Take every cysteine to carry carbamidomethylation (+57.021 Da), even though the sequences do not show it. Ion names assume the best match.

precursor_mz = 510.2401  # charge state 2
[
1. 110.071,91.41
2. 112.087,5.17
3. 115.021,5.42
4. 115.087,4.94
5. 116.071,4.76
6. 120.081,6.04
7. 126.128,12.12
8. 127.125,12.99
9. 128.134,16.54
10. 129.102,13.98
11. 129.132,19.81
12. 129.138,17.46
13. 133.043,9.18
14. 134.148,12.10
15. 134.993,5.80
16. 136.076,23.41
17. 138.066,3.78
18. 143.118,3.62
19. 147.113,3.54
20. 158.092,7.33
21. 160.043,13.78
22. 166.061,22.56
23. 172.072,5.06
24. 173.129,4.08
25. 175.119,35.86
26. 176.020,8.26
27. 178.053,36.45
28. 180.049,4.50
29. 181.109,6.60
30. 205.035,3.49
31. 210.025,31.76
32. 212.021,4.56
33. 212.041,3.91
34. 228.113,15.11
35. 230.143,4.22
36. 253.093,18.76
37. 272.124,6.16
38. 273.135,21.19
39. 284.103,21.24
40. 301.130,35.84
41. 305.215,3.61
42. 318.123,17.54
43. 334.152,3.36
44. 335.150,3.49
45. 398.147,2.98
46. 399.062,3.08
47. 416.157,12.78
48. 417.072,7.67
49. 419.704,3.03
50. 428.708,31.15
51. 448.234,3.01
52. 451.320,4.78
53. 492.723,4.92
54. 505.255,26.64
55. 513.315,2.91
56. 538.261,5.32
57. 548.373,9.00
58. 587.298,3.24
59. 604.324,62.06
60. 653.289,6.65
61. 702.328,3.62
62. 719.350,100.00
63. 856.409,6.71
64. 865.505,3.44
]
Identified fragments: y6 719.350; imm. H 110.071; y5 604.324; y1 175.119; b2 301.130; y7++ 428.708; y4 505.255; imm. Y 136.076; a2 273.135; HD internal 253.093; y2-NH3 318.123; b3 416.157; imm. C(cam) 133.043; y1-NH3 158.092; y7 856.409; DVG internal 272.124; imm. R-NH3 112.087; y6-NH3 702.328; y2 335.150; y5-NH3 587.298; y7-H2O++ 419.704; y3 448.234; b3-H2O 398.147
Call: YHDVGICR
Confidence: 99%
Modifications: only the fixed ones | Molecular formula: C43H66N14O13S | Error: +0.2 ppm | Matched intensity: 58% | Bond coverage: 7 of 7 | Source protein: Succinate dehydrogenase [ubiquinone] cytochrome b small subunit, mitochondrial (Sdhd, Q9CXV1) | Position in protein: 144-151 | Precursor neutral mass: 1018.466 Da

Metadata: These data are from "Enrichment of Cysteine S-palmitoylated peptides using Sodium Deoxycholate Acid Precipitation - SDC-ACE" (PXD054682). Organisms in this study: Acyrthosiphon pisum and Mus musculus. Carbonate membrane enrichment, NEM blocking of free cysteines, Lys-C/trypsin digestion, TMTpro labelling, SDC acid precipitation, DTT de-palmitoylation and iodoacetamide alkylation, high-pH RP fractionation into 20 fractions; nanoLC C18, Orbitrap Exploris 480, HCD. Protease: trypsin. The fragmentation method was HCD.